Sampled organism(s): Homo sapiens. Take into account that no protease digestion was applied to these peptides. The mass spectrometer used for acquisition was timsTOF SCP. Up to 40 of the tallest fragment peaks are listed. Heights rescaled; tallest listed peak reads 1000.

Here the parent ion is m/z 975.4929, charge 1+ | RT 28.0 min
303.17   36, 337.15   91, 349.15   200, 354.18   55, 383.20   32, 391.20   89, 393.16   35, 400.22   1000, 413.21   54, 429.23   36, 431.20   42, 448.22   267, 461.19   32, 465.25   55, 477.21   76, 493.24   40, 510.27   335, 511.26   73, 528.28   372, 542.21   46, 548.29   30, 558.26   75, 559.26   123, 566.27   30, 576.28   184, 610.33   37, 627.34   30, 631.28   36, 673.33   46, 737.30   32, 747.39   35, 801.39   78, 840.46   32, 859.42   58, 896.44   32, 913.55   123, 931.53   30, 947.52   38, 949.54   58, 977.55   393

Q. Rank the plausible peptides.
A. GQYVQPQGV
Assignment confidence: 99%

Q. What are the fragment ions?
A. 303.17 y3, 349.15 b3, 354.18 internal QPQ, 383.20 y4-NH3, 391.20 internal QYV, 400.22 y4, 431.20 b4-NH3, 448.22 b4, 511.26 y5-NH3, 528.28 y5, 548.29 a5, 558.26 b5-H2O, 559.26 b5-NH3, 576.28 b5, 610.33 y6-NH3, 627.34 y6, 673.33 b6, 801.39 b7

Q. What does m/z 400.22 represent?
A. Assignment for m/z 400.22: y4, i.e. the last 4 residues (PQGV), charge 1+.

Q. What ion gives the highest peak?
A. m/z 400.22 = y4; the last 4 residues (PQGV), charge 1+.